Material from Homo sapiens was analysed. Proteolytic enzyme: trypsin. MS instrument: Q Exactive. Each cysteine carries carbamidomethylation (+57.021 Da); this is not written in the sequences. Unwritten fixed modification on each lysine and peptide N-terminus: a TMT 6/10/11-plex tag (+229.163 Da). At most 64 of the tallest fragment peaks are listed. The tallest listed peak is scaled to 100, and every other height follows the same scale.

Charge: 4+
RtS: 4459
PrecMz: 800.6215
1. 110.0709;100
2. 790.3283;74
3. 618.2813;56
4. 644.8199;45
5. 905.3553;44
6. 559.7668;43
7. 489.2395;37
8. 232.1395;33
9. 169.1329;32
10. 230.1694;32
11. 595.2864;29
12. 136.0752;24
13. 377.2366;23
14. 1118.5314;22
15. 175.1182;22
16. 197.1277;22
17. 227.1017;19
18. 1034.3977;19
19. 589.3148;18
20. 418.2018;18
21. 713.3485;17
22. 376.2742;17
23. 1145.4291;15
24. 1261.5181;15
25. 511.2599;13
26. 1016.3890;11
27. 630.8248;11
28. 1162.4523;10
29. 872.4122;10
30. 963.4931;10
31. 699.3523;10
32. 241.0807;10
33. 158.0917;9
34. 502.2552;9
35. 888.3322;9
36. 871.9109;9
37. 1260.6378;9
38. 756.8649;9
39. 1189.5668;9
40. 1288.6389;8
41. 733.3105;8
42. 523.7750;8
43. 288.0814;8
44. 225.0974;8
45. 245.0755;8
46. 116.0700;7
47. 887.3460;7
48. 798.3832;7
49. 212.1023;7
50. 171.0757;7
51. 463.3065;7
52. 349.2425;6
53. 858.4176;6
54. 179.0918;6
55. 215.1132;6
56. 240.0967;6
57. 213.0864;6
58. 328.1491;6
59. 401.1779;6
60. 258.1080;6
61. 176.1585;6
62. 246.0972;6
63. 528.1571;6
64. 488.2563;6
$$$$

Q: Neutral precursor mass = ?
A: The value is 3198.457 Da, the product of (m/z − 1.00728) and 4.

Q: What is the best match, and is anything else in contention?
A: FPDREEN(deam)AVHSTEPVVQEN(deam)GDEAGEGR
How sure: 99%

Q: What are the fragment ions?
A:
m/z 175.1182: y1
m/z 232.1395: y2
m/z 418.2018: y4
m/z 489.2395: y5
m/z 618.2813: y6
m/z 733.3105: y7
m/z 790.3283: y8
m/z 905.3553: y9
m/z 1034.3977: y10
m/z 1162.4523: y11
m/z 1261.5181: y12
m/z 377.2366: b1
m/z 589.3148: b3
m/z 502.2552: b6²⁺
m/z 1118.5314: b7
m/z 559.7668: b7²⁺
m/z 1189.5668: b8
m/z 595.2864: b8²⁺
m/z 1288.6389: b9
m/z 644.8199: b9²⁺
m/z 713.3485: b10²⁺
m/z 756.8649: b11²⁺
m/z 871.9109: b13²⁺
m/z 158.0917: y1-NH3
m/z 215.1132: y2-NH3
m/z 401.1779: y4-NH3
m/z 887.3460: y9-H2O
m/z 888.3322: y9-NH3
m/z 1016.3890: y10-H2O
m/z 1145.4291: y11-NH3
m/z 798.3832: b12-H2O²⁺
m/z 349.2425: a1
m/z 1260.6378: a9
m/z 169.1329: internal-PV-CO
m/z 197.1277: internal-PV
m/z 213.0864: internal-PD
m/z 225.0974: internal-HS
m/z 227.1017: internal-EP
m/z 240.0967: internal-QE-H2O
m/z 245.0755: internal-EN(deam)
m/z 258.1080: internal-QE
m/z 288.0814: internal-N(deam)GD
m/z 328.1491: internal-TEP
m/z 110.0709: imm(H)
m/z 230.1694: cleaved tag
m/z 872.4122: b13²⁺ 13C

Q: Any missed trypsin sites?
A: Yes: after R4 (1 in all).

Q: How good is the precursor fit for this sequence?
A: Error in ppm: +0.9 (calculated m/z 800.6208).

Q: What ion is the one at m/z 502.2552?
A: The identity of the m/z 502.2552 peak is b6²⁺: the first 6 residues (FPDREE), charge 2+.